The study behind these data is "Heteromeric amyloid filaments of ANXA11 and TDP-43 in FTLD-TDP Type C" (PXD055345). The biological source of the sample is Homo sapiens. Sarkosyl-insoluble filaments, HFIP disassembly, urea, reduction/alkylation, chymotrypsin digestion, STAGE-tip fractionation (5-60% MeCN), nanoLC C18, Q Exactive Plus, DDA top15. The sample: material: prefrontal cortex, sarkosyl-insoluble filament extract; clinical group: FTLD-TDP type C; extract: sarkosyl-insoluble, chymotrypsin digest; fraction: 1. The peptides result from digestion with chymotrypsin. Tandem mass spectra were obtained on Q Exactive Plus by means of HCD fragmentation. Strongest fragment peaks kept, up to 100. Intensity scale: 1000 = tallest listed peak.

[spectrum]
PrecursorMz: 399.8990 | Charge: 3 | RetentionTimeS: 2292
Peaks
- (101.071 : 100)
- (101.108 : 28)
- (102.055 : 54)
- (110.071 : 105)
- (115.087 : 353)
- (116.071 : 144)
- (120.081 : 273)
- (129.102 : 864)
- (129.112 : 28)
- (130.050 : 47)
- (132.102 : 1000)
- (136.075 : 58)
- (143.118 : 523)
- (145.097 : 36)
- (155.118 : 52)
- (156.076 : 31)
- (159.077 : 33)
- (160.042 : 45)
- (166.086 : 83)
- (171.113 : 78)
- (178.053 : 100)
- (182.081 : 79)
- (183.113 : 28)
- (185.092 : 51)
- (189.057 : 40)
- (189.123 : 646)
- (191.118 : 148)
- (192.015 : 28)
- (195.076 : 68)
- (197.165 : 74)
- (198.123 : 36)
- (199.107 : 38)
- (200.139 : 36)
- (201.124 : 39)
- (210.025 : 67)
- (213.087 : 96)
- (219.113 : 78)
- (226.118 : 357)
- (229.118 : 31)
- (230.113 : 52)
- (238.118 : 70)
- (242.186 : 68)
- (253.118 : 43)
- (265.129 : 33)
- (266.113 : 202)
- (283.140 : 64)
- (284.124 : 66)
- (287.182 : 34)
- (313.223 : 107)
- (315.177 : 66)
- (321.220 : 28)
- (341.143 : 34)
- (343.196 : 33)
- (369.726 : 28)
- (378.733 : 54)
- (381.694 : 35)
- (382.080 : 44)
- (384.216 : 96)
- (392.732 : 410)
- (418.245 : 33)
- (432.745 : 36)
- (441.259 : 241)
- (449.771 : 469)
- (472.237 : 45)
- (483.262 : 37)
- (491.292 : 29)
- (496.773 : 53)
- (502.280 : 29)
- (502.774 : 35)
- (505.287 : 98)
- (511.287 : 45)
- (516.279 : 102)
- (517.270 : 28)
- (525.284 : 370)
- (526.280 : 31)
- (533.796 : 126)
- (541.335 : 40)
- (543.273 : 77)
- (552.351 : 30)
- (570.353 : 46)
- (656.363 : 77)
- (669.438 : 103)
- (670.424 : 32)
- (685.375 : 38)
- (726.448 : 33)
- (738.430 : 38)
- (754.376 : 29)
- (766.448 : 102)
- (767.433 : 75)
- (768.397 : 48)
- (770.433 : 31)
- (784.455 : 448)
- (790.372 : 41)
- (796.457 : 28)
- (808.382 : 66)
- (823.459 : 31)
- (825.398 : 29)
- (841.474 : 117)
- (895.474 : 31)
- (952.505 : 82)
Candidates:
* KLAKEVDPQGL (99%)
Modified residues: none
Elemental formula: C53H92N14O17
Matched intensity: 39%
Bonds covered: 6 of 10
Residues the ladder does not order: K1-L2, K4-D7
Explained peaks:
y1	132.102
y2	189.123
b2	242.186
b3	313.223
b7	784.455
b7++	392.732
b8++	441.259
b9++	505.287
b10++	533.796
y2-H2O	171.113
b5-H2O	552.351
b7-H2O	766.448
b7-NH3	767.433
b7-NH3++	384.216
b8-NH3++	432.745
b9-NH3++	496.773
b10-NH3++	525.284
a1	101.108
internal PQG	283.140
internal DPQ	341.143
internal KEVD	472.237
imm(Q)	101.071
imm(E)	102.055